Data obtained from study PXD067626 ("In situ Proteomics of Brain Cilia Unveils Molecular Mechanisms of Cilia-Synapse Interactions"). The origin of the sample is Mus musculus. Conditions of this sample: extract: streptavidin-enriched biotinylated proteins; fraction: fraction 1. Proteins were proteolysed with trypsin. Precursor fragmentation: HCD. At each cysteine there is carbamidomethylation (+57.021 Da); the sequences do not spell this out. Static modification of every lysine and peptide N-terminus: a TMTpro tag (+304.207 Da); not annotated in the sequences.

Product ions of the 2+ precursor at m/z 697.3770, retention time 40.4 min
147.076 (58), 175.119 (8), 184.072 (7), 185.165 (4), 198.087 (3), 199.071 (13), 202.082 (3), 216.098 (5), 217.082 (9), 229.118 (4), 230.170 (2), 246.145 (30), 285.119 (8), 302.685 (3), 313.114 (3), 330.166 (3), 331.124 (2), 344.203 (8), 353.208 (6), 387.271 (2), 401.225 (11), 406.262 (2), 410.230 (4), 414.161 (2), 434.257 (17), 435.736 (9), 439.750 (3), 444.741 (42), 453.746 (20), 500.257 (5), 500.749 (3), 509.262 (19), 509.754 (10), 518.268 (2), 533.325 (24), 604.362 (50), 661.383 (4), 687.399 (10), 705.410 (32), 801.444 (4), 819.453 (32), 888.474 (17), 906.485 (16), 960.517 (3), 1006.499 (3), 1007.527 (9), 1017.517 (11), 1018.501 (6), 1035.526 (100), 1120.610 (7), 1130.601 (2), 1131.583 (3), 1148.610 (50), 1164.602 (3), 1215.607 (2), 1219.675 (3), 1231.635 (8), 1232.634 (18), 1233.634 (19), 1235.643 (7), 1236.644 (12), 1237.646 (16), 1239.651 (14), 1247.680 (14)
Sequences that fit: {"EVATNSELVQ": "99%"}
Modifications: only the fixed ones | Elemental formula: C53[13C]7H101N13[15N]2O22 | Calculated monoisotopic mass: 1392.7421 Da | Bonds covered: 9 of 9 | Termini: one end was not made by the enzyme | Residues whose order the peaks leave open: none
Annotation: 1035.526 [b7] | 147.076 [y1] | 1148.610 [b8] | 604.362 [b3] | 705.410 [b4] | 819.453 [b5] | 246.145 [y2] | 533.325 [b2] | 434.257 [b1] | 888.474 [b6-H2O] | 906.485 [b6] | 1247.680 [b9] | 199.071 [int. SE-H2O] | 1017.517 [b7-H2O] | 687.399 [b4-H2O] | 217.082 [int. SE] | 1007.527 [a7] | 1120.610 [a8] | 184.072 [int. NS-H2O] | 1018.501 [b7-NH3] | 216.098 [int. TN] | 229.118 [y2-NH3] | 801.444 [b5-H2O] | 198.087 [int. TN-H2O] | 202.082 [int. NS] | 313.114 [int. NSE-H2O] | 1131.583 [b8-NH3] | 330.166 [int. SEL] | 1130.601 [b8-H2O] | 406.262 [a1] | 331.124 [int. NSE]